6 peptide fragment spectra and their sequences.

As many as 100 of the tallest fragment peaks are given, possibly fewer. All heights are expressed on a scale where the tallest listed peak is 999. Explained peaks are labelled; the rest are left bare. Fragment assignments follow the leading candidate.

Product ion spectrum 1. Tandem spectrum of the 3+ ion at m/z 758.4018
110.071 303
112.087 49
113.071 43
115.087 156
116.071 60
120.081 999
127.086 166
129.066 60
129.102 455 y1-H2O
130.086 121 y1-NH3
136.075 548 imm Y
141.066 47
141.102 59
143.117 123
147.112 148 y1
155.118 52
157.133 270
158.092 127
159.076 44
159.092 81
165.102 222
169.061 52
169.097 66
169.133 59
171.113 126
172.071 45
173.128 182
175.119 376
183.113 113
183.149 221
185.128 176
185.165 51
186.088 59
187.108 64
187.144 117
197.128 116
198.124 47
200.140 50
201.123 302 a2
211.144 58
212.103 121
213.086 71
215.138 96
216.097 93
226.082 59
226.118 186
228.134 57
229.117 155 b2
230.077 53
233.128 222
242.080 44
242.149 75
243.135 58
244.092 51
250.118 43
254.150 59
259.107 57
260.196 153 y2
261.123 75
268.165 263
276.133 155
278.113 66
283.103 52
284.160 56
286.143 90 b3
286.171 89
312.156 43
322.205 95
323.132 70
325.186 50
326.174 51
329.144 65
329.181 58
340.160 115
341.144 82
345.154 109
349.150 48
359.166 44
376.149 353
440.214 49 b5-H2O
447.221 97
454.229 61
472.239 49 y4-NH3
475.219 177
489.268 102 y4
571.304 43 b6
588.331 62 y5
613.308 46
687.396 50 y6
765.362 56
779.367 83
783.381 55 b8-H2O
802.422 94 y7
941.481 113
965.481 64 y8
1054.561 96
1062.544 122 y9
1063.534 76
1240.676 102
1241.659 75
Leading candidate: VEGATLETVTPIPYDVVNDLK (prob. 0.99)
Modified residues: none
Formula: C102H165N23O35
Theoretical neutral mass: 2272.1838 Da
Precursor error: -0.1 ppm
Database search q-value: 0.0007
Order not shown by the fragments: V1-E2, A4-L6, E7-I12, N18-D19

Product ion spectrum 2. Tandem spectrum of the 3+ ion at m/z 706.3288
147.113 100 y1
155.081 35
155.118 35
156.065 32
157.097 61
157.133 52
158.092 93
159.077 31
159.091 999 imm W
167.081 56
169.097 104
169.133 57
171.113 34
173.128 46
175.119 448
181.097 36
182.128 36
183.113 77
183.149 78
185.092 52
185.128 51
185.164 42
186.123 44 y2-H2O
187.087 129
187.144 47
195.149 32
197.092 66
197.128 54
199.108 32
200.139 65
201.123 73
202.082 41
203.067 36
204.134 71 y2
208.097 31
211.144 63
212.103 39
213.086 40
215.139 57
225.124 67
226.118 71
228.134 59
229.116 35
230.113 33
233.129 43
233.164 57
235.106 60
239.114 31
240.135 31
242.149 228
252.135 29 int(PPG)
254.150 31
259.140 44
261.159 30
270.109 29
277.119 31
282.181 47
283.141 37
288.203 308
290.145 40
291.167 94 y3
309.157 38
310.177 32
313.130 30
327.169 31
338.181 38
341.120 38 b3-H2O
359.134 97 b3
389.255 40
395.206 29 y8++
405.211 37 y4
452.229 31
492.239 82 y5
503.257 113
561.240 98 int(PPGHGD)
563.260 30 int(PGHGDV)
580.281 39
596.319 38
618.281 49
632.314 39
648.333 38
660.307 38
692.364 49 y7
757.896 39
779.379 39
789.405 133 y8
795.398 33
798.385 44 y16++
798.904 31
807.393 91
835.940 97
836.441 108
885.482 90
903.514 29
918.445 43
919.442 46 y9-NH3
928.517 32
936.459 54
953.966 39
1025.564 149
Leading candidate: DGWYPPGHGDVFPSLSNSGK (prob. 0.90)
Modified residues: none
Formula: C96H133N25O30
Theoretical neutral mass: 2115.9650 Da
Precursor error: -0.2 ppm
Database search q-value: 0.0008
Order not shown by the fragments: D1-W3, P5-F12, S14-L15

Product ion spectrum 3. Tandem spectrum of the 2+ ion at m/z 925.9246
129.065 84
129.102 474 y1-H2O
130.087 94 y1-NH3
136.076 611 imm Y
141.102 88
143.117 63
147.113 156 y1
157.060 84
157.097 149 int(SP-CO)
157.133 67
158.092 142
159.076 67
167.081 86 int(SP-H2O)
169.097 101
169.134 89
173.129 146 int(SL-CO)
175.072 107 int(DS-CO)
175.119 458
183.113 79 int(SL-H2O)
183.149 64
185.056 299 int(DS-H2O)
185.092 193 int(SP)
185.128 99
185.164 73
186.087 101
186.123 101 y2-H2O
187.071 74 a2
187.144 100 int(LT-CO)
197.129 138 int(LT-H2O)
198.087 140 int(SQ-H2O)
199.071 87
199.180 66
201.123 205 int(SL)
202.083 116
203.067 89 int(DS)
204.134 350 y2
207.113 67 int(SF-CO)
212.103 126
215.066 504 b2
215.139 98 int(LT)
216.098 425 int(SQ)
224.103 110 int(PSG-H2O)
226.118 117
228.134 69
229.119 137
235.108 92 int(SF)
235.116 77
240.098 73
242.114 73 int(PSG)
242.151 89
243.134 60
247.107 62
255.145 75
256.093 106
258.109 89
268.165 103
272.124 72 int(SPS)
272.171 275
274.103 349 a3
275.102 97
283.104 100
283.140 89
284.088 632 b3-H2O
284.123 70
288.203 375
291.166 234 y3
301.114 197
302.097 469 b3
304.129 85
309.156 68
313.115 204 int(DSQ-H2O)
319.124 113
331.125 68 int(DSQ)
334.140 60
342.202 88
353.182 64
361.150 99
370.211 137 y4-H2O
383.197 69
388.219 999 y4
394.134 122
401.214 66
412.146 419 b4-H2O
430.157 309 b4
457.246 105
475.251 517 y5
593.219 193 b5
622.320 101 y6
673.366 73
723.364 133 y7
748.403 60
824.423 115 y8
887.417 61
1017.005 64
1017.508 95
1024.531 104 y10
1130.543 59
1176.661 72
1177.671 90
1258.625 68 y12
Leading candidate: (ac)-GDSQYSFSLTTFSPSGK (prob. 0.99)
Modified residues: acetylation on the N-terminus
Formula: C82H119N19O30
Theoretical neutral mass: 1849.8370 Da
Precursor error: -1.3 ppm
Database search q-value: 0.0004
Order not shown by the fragments: G1-D2, S6-F7, S8-L9

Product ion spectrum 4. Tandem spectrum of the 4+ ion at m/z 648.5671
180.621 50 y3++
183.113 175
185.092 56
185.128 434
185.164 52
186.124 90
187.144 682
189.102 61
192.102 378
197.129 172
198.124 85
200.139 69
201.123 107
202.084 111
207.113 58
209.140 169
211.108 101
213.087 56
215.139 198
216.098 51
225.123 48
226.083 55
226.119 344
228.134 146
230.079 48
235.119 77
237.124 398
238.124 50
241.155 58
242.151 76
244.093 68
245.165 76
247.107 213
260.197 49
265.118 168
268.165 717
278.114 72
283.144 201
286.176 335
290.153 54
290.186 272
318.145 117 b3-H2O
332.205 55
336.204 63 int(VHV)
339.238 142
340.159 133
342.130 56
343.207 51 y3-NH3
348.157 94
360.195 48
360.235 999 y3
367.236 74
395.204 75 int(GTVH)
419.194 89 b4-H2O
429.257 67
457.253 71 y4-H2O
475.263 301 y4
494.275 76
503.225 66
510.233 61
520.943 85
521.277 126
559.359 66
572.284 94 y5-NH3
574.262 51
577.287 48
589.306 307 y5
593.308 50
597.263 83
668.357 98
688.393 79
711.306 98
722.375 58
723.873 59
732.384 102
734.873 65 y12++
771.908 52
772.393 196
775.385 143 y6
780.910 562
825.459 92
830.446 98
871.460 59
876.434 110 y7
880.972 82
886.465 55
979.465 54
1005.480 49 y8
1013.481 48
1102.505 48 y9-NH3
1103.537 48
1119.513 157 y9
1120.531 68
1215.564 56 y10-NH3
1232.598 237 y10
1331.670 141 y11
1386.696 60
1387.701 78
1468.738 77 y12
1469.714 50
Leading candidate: ATYTLNSDGTVHVLNETWNDGKR (prob. 0.90)
Modified residues: none
Formula: C111H171N33O39
Theoretical neutral mass: 2590.2412 Da
Precursor error: -0.7 ppm
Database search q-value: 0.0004
Order not shown by the fragments: A1-V11, G21-R23

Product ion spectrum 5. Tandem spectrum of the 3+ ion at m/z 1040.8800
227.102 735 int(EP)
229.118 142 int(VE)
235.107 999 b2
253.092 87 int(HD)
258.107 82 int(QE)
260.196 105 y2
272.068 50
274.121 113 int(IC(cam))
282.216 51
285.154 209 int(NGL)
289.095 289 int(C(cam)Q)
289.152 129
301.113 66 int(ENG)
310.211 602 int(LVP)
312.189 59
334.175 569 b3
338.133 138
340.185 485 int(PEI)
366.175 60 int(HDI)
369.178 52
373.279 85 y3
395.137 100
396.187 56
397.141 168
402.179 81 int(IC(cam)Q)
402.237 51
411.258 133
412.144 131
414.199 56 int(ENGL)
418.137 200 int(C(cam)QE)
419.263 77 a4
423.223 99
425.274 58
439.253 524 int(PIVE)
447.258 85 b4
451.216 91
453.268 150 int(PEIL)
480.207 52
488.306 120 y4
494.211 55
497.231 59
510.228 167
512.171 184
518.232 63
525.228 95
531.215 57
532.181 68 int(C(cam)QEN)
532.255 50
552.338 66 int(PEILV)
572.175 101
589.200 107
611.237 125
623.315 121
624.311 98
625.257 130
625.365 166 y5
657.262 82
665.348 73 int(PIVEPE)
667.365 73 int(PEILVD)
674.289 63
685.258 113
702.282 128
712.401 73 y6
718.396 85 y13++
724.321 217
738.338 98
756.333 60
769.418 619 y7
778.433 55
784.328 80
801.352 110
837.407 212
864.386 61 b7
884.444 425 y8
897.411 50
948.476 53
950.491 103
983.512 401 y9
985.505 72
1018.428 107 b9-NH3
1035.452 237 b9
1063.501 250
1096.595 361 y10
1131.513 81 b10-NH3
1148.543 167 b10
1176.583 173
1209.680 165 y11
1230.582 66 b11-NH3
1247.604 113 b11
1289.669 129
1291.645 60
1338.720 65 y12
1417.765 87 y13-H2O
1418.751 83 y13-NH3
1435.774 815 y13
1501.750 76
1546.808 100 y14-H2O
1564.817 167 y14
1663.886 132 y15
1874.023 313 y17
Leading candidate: YAVIC(cam)QENGLVPIVEPEILVDGSHDILK (prob. 0.99)
Modified residues: carbamidomethylation on C5
Formula: C140H226N34O44S
Theoretical neutral mass: 3119.6213 Da
Precursor error: -1.0 ppm
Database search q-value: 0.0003
Order not shown by the fragments: Y1-A2, C5-E7, N8-G9, P12-I13, L27-K28

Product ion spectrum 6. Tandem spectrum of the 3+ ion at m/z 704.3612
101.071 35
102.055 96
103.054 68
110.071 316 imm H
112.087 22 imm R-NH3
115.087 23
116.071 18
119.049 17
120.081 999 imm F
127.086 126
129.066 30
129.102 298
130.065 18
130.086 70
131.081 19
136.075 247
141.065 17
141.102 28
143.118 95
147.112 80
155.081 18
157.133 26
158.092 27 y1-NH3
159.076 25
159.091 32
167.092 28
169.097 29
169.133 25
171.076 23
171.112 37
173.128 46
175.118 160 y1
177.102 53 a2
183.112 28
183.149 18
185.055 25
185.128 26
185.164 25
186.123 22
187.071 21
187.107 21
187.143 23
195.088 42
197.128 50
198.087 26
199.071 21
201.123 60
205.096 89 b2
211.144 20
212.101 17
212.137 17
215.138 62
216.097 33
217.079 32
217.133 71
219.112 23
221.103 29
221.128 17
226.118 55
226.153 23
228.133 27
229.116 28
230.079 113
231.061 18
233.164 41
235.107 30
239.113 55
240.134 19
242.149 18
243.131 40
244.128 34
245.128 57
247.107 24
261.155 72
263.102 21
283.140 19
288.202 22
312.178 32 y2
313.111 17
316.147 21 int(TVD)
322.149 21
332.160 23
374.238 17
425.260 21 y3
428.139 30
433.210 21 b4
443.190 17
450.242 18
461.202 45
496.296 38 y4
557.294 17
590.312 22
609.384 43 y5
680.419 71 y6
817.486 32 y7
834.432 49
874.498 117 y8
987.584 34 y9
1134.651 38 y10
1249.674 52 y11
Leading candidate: FGLDDNTVDFIGHALALHR (prob. 0.99)
Modified residues: none
Formula: C95H143N27O28
Theoretical neutral mass: 2110.0596 Da
Precursor error: +1.0 ppm
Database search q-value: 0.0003
Order not shown by the fragments: F1-G2, L3-D4, D5-V8

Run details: The enzyme used for digestion was trypsin. The data were collected using HCD fragmentation.